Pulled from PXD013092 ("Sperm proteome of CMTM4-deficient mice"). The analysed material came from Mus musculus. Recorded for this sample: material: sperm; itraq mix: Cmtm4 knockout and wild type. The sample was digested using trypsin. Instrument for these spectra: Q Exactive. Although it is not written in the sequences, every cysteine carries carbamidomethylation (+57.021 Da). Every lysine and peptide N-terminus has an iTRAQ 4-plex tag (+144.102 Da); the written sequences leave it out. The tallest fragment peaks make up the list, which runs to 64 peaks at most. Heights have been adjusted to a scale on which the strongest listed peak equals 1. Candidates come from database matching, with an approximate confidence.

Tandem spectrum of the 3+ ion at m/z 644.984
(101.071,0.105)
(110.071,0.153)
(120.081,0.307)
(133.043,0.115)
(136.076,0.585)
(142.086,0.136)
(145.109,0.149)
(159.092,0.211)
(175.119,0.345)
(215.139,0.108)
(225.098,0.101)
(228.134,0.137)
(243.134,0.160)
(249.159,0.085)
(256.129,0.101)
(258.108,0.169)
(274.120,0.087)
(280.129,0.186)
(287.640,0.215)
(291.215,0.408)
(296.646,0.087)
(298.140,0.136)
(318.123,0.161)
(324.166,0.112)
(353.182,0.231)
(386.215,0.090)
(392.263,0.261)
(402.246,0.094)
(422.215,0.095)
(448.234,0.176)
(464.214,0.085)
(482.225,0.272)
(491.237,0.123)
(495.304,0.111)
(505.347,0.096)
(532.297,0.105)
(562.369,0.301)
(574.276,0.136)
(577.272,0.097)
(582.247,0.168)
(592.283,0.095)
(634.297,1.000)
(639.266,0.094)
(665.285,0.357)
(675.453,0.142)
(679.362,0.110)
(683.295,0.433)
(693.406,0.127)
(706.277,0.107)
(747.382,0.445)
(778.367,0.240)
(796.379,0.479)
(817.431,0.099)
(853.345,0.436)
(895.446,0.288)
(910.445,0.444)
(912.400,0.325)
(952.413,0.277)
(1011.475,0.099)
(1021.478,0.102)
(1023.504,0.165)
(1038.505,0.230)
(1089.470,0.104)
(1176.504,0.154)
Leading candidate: YNCTIVQYIGELCR
ID confidence: 0.99
Matched intensity: 51%; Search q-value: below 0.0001; Neutral mass: 1931.930 Da; Order not shown by the fragments: Y1-N2, L12-C13
What each peak is:
101.07	imm(Q)
133.04	imm(C(cam))
136.08	imm(Y)
145.11	tag ion
175.12	y1
215.14	int. TI
228.13	int. VQ
243.13	int. EL
274.12	int. LC
318.12	y2-NH3
422.22	b2
448.23	y3
577.27	y4
582.25	b3
634.30	y5
665.29	b4-H2O
683.30	b4
747.38	y6
778.37	b5-H2O
796.38	b5
895.45	b6
910.45	y7
1021.48	y8-NH3
1023.50	b7
1038.51	y8